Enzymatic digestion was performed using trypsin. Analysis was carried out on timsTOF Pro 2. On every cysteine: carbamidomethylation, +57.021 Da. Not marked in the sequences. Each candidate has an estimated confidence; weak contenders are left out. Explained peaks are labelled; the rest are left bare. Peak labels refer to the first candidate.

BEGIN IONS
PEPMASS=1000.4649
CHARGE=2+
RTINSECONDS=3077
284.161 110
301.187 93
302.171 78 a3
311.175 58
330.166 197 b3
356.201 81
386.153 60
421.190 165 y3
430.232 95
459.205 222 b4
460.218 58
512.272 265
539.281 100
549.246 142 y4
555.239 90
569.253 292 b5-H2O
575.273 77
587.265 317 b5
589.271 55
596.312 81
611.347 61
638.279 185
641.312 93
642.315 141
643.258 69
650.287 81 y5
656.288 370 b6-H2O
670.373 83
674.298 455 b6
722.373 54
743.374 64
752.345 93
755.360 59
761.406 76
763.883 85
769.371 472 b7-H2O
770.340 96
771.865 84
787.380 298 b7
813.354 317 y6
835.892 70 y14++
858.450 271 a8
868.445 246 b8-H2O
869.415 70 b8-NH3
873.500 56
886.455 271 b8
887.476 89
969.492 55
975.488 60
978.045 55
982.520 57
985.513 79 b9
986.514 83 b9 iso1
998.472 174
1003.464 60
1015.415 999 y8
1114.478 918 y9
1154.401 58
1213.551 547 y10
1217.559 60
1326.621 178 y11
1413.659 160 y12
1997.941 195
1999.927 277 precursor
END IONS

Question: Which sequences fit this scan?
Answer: TDIEQSIVVSDYTQMDR 0.99

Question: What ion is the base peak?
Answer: m/z 1015.415 is labelled y8, which refers to the last 8 residues (SDYTQMDR), charge 1+.

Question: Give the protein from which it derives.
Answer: T-complex protein 1 subunit delta (CCT4, Q9LV21), residues 256 to 272 (not unique: other genes encoding it, 1).

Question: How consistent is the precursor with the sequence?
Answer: The expected m/z is 1000.4675, making the error -2.6 ppm.

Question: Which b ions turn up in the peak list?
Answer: b3, b4, b5, b6, b7, b8 and b9.